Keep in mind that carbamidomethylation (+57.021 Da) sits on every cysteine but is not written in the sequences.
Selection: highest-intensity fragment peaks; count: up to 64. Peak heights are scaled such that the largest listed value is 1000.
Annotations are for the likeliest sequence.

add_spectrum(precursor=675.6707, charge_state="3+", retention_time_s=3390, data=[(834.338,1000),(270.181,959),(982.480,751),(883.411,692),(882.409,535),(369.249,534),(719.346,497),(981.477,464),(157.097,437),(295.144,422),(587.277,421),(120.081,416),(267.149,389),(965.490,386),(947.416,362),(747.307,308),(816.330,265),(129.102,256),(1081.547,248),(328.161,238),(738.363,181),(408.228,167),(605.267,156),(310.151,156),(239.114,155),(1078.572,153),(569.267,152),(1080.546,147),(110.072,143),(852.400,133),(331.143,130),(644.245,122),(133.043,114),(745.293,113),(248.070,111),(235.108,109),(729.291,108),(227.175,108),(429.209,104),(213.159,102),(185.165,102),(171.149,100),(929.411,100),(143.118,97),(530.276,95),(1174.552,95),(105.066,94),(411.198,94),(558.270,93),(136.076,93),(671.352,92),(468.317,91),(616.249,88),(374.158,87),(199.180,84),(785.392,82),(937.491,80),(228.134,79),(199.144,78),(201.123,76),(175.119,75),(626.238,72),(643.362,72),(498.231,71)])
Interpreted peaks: y_3 +HTA 328.161 | y_4 +T 429.209 | y_6 +GT 587.277 | y_7 +C 747.307 | y_7++ 374.158 | y_8 +S 834.338 | y_9 +I 947.416 | y_12 +GGI 1174.552 | b_2 +FF 295.144 | b_3 +I 408.228 | b_6 +LCG 738.363 | b_9 +LGG 965.490 | b_10 +I 1078.572 | y_3-H2O 310.151 | y_4-H2O 411.198 | y_6-H2O 569.267 | y_7-H2O 729.291 | y_8-H2O 816.330 | y_9-H2O 929.411 | a_2 267.149 | a_9 937.491 | internal-IL-CO 199.180 | internal-IS 201.123 | internal-IL 227.175 | internal-GLG 228.134 | internal-TH 239.114 | internal-SC 248.070 | internal-LCG 331.143 | Imm-H 110.072 | Imm-F 120.081 | Imm-C(cam) 133.043
Peptide call: FFILCGLGGIISCGTTHTA (0.99)
Modifications: only the fixed ones | Calculated mass: 2023.9860 Da | Mass error: +2.1 ppm | Matched intensity: 47% | Bonds covered: 11 of 18 | Source protein: Solute carrier family 25 member 3 (SLC25A3, Q00325) | Residues: 64-82 | Species: Homo sapiens | Measured neutral mass: 2023.990 Da | Termini: one end was not made by the enzyme | Order not shown by the fragments: L4-G6, G14-T15, H17-A19

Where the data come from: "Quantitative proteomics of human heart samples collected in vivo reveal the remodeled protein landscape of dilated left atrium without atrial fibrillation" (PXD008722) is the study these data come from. The sample comes from Homo sapiens. Experimental condition: material: right atrium biopsy; clinical group: mitral valve regurgitation; fraction: 7. Protease used: trypsin. The instrument was Q Exactive, and the fragmentation method was HCD.